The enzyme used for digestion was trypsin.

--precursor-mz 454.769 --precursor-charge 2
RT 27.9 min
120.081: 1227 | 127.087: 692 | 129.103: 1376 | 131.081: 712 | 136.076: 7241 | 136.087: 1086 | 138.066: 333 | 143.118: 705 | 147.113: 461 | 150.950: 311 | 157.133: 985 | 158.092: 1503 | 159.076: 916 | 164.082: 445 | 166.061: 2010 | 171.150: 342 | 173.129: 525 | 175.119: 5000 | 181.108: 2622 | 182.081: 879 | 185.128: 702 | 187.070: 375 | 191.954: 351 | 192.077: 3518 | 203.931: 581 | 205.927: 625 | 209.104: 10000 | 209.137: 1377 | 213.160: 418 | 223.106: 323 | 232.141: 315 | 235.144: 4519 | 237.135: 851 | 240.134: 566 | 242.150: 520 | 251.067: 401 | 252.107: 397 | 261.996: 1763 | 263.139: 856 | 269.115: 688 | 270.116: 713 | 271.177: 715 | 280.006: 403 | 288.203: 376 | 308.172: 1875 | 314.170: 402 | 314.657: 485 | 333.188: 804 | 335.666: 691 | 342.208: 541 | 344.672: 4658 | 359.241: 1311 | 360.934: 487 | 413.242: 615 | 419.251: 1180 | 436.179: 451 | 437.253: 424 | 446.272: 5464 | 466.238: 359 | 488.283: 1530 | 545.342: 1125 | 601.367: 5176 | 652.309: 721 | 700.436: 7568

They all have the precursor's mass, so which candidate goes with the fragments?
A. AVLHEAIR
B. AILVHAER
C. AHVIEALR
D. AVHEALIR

C, AHVIEALR. Tally of matched b and y ions: 5 for A, 3 for B, 9 for C and 5 for D.

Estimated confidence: 95%
Peaks accounted for:
ion	m/z
y1	175.119
y2	288.203
y3	359.241
y4	488.283
y5	601.367
y6	700.436
y7^2	419.251
b2	209.104
b3	308.172
y1-NH3	158.092
y2-NH3	271.177
a2	181.108
AL-CO internal	157.133
AL internal	185.128
VI internal	213.160
HV internal	237.135
IEA internal	314.170
VIEA internal	413.242